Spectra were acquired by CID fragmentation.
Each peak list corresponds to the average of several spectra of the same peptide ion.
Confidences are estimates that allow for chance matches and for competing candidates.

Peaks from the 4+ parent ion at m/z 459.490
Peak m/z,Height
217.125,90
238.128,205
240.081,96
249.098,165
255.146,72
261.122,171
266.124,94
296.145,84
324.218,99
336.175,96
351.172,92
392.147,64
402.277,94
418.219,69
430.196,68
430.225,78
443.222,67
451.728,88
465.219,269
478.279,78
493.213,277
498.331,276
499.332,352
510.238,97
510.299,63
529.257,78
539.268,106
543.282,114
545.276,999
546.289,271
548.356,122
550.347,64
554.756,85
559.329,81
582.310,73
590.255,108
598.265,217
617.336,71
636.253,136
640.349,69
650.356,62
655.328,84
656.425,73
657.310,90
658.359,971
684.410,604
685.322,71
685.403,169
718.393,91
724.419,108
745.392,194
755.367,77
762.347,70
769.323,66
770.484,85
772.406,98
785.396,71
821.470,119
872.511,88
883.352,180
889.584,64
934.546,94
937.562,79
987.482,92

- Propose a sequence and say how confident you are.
  QHPFFEDIHWPLIR 0.99

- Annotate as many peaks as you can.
  498.331 = y4+; 684.410 = y5+; 821.470 = y6+; 934.546 = y7+; 785.396 = y12++; 266.124 = b2+; 510.238 = b4+; 657.310 = b5+; 249.098 = b2-NH3+; 493.213 = b4-NH3+; 769.323 = b6-NH3+; 883.352 = b7-H2O+; 238.128 = a2+; 324.218 = PLI internal; 510.299 = WPLI internal; 636.253 = PFFED internal; 685.403 = y5+ isotope

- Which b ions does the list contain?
  b2, b4 and b5.

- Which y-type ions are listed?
  y4, y5, y6, y7 and y12.